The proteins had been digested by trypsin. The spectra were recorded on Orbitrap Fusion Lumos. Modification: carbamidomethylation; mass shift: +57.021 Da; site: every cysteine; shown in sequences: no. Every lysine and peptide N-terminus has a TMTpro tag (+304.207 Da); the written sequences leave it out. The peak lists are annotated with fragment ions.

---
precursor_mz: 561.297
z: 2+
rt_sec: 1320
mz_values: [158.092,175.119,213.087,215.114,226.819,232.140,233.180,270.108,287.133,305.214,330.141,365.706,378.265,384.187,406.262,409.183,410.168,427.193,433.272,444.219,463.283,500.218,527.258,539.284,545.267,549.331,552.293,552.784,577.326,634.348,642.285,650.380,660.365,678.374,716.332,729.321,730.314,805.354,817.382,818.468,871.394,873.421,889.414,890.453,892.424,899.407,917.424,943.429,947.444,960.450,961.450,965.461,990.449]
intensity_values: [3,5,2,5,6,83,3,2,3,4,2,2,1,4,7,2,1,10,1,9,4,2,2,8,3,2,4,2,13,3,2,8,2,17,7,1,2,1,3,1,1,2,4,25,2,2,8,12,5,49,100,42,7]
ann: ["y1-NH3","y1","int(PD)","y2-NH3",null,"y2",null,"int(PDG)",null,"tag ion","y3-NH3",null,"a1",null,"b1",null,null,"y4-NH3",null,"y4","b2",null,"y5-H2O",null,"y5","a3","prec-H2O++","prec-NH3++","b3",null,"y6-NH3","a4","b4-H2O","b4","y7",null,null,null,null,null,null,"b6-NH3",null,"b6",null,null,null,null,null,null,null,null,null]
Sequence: TGNTPDGR (confident, 99%)
Modified residues: only the fixed ones
Theoretical neutral mass: 1120.5797 Da
Share of listed intensity explained: 45%
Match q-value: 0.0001